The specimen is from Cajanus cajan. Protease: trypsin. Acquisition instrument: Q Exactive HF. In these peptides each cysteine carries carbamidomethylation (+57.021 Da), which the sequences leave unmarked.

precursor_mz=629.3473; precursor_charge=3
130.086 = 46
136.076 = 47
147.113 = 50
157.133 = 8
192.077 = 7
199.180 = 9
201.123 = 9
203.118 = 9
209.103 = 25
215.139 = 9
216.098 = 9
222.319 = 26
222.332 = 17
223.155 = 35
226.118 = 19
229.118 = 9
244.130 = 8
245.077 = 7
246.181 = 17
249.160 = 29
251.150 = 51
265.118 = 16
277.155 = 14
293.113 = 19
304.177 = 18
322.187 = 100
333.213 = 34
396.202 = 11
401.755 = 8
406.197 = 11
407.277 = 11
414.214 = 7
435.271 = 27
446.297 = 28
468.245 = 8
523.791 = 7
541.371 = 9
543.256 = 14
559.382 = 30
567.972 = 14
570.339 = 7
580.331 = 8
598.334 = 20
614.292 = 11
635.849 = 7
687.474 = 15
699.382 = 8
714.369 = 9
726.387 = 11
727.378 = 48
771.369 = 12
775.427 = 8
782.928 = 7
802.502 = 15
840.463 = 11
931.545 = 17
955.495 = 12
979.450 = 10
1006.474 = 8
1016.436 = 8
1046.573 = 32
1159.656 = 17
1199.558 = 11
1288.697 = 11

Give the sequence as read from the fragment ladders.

The precursor at m/z 629.3473, charge 3+, has a neutral mass of 1885.020 Da.

Reading from the C-terminal end, the y series starts at water plus a proton (19.018):
y1 147.113: +128.095 = K
y2 246.181: +99.068 = V
y3 333.213: +87.032 = S
y4 446.297: +113.084 = L/I
y5 559.382: +113.085 = L/I
y6 687.474: +128.092 = K
y7 802.502: +115.028 = D
y8 931.545: +129.043 = E
y9 1046.573: +115.028 = D
y10 1159.656: +113.083 = L/I
y11 1288.697: +129.041 = E
Delta mass, final y ion to intact peptide (MH+): 597.33 = an unresolved gap

b ions: N-terminus first, starting mass one proton (1.007):
b(n) 322.187: +321.180 = an unresolved gap
b(n) 435.271: +113.084 = L/I
b(n) 598.334: +163.063 = Y
b(n) 727.378: +129.044 = E
b(n) 840.463: +113.085 = L/I
b(n) 955.495: +115.032 = D
b(n) 1199.558: +244.063 = a gap (could be D + E, in either order)

These singly charged ions give only part of the sequence: [321.180 Da]LYELDEDKLLSVK. Mass does not tell L from I, so L stands for either.

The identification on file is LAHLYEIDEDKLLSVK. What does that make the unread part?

321.180 = LAH (calculated 321.180)
Whole peptide: calculated 1885.020 Da, measured 1885.020.

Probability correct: 0.99
Assigned peaks: {"b3": 322.187, "internal-HL": 251.150, "y1": 147.113, "b6": 727.378, "Y immonium": 136.076, "y1-NH3": 130.086, "internal-HL-CO": 223.155, "y3": 333.213, "y9": 1046.573, "y5": 559.382, "internal-LY-CO": 249.160, "y4": 446.297, "b4": 435.271, "internal-AH": 209.103, "b5": 598.334, "internal-YE": 293.113, "b3-H2O": 304.177, "y10": 1159.656, "y8": 931.545, "y2": 246.181, "internal-YE-CO": 265.118, "y7": 802.502, "y6": 687.474, "internal-LY": 277.155, "internal-HLYE": 543.256, "y14+++": 567.972, "b8": 955.495, "internal-LYE": 406.197, "a4": 407.277, "b7": 840.463, "y12++": 726.387, "b10": 1199.558, "y11": 1288.697, "y5-H2O": 541.371, "y4-NH3++": 215.139, "internal-LS": 201.123, "internal-ID": 229.118, "a2": 157.133, "internal-DK": 244.130, "y7++": 401.755, "a6": 699.382, "y10++": 580.331, "y11-H2O++": 635.849, "y9++": 523.791, "internal-DE": 245.077, "y13++": 782.928, "a5": 570.339, "internal-HLY": 414.214}